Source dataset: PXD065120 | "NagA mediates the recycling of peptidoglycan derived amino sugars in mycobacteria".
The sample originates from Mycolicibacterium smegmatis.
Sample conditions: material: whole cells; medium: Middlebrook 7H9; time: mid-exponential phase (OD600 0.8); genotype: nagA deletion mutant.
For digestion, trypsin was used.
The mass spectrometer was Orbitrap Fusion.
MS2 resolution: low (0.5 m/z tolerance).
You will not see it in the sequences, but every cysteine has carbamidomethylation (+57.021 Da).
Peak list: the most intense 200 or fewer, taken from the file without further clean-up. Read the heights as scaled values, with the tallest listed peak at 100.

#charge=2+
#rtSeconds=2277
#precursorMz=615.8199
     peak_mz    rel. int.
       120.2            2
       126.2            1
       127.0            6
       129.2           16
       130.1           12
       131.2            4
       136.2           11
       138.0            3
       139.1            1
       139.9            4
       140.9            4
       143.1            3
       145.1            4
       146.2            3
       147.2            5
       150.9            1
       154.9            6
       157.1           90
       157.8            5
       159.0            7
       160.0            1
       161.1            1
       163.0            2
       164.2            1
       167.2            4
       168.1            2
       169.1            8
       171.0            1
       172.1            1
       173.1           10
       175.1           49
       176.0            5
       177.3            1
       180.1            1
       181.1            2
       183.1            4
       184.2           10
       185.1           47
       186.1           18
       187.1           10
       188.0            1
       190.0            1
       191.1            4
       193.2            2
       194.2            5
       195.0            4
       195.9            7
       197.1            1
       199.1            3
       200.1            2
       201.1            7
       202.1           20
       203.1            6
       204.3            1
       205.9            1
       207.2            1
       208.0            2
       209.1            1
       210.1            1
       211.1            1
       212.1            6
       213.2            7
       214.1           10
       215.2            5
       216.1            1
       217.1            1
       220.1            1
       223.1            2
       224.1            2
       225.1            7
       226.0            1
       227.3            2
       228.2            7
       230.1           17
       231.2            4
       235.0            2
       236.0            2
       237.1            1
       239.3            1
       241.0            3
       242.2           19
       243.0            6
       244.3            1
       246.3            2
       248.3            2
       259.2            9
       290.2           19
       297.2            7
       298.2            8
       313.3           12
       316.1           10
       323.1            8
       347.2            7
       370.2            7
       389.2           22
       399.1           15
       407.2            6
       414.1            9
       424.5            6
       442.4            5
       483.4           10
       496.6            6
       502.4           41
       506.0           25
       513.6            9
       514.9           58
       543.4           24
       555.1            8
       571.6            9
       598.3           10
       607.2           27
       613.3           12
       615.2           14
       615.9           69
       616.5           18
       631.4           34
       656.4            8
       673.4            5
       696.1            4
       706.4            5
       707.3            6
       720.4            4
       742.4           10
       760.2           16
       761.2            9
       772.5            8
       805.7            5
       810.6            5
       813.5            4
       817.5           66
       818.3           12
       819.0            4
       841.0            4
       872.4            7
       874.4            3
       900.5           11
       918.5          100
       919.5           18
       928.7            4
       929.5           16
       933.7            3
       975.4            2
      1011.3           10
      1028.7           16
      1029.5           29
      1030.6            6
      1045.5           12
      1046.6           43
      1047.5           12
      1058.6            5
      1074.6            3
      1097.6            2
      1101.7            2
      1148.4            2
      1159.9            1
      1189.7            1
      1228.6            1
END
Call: ALQTGEELVDR (99%)
Modifications: none; Chemical formula: C51H87N15O20; Calculated mass: 1229.6252 Da; Mass error: +0.1 ppm; Share of listed intensity explained: 45%; Bonds covered: 8 of 10; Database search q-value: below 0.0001; From protein: 3-hydroxybutyryl-CoA dehydrogenase (MSMEG_4115, A0QZQ9); Position in protein: 161-171; Taxon: Mycolicibacterium smegmatis; Observed mass: 1229.625 Da
Peak labels: 175.1 [y1 +R], 290.2 [y2 +D], 389.2 [y3 +V], 502.4 [y4 +L], 631.4 [y5 +E], 316.1 [y5 2+], 817.5 [y7 +GE], 918.5 [y8 +T], 1046.6 [y9 +Q], 185.1 [b2 +AL], 313.3 [b3 +Q], 414.1 [b4 +T], 900.5 [y8-H2O], 1029.5 [y9-NH3], 514.9 [y9-H2O 2+], 167.2 [b2-H2O], 157.1 [a2 or y1-H2O], 818.3 [y7 isotope], 919.5 [y8 isotope], 1030.6 [y9-NH3 isotope], 1047.5 [y9 isotope]